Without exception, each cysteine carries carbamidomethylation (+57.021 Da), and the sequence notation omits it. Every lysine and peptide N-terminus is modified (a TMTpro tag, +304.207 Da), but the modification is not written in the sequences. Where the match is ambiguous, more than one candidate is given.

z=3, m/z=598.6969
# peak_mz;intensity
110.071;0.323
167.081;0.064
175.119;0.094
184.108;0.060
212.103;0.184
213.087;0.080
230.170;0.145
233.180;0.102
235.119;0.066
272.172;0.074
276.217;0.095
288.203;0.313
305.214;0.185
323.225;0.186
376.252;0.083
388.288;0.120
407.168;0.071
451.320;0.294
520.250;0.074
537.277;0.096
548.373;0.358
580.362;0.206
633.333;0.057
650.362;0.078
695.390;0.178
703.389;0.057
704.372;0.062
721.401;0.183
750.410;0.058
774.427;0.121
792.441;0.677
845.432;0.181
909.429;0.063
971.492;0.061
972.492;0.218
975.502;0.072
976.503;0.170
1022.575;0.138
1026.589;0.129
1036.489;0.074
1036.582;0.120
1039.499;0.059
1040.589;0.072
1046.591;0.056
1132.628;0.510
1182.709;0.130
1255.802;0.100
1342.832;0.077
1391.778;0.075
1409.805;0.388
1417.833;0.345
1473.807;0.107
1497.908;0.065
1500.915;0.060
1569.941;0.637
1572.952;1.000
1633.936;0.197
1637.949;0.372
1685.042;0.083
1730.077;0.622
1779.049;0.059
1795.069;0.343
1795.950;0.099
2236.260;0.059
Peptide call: M[Oxidation]SFQKPK [fairly high, 90%]
Modifications: oxidation on M1
Formula: C63[13C]21H139N13[15N]6O20S
Error: -0.1 ppm
Share of listed intensity explained: 10%
Bond coverage: 4 of 6
Protein: Oxidation resistance protein 1 (Oxr1, Q4V8B0)
Protein positions: 82-88
Taxon: Rattus norvegicus
Neutral mass: 1793.069 Da
Order taken from the database: F3-K5
Fragment assignments:
y1 451.320
y2 548.373
y5 1255.802
y6 1342.832
b4-CH4SO 750.410
b5-CH4SO 1182.709
tag ion 305.214

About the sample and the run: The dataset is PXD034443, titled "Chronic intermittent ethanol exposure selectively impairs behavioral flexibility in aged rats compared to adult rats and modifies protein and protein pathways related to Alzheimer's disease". Material from Rattus norvegicus was analysed. Sample conditions: material: hippocampus; time: aged (70 weeks old at start); tmt mix: ethanol gavage and water gavage rats; fraction: 19. Cleaved with trypsin. MS instrument: Q Exactive HF.